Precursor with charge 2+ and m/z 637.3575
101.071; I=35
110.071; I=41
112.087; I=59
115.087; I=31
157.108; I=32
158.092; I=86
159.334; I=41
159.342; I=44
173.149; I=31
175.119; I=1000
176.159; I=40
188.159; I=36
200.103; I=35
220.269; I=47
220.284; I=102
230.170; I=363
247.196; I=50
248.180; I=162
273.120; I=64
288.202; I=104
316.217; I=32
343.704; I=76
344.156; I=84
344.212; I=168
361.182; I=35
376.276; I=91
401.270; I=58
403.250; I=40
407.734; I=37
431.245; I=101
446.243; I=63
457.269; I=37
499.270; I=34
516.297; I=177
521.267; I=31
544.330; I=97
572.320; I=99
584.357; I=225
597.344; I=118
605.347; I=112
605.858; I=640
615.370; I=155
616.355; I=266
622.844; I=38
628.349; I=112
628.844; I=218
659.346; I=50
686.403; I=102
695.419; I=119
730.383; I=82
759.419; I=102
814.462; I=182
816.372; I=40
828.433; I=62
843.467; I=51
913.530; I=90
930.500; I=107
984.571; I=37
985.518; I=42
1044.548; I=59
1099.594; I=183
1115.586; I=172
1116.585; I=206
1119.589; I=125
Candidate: [+229.1629]-NSLAAQVADR, probability 0.99
Modified residues: a TMT 6/10/11-plex tag on the N-terminus
Formula: C50[13C]4H93N16[15N]O18
Theoretical neutral mass: 1272.6989 Da
Precursor error: +1.2 ppm
Matched intensity: 49%
Cleavages seen: 9 of 9
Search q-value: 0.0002
Precursor neutral mass: 1272.700 Da
Explained peaks: 175.119 y(1); 230.170 whole tag; 628.844 precursor-17^2; 1099.594 b(9); 814.462 b(6); 344.212 b(1); 615.370 b(4); 628.349 precursor-18^2; 930.500 y(9); 686.403 b(5); 431.245 b(2); 544.330 b(3); 913.530 b(7); 158.092 y(1)-17; 344.156 y(3)-17; 730.383 y(7); 273.120 y(2)-17; 112.087 immonium R-17; 843.467 y(8); 659.346 y(6); 403.250 a(2); 984.571 b(8); 101.071 immonium Q; 200.103 internal AQ; 361.182 y(3); 157.108 y(1)-18; 316.217 a(1)

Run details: Derived from Oceanidesulfovibrio marinus. Cells lysed by sonication in 8 M urea; reduced, alkylated, trypsin digested; TMT labelled, pooled; high-pH reverse-phase fractionation; nanoLC-MS/MS on Q Exactive Plus, NSI positive mode, data-dependent acquisition. Sample details: run type: fraction series; strain: CS1; material: cells. The peptides come from proteins digested with trypsin. The spectra come from Q Exactive Plus, and fragmentation was by HCD.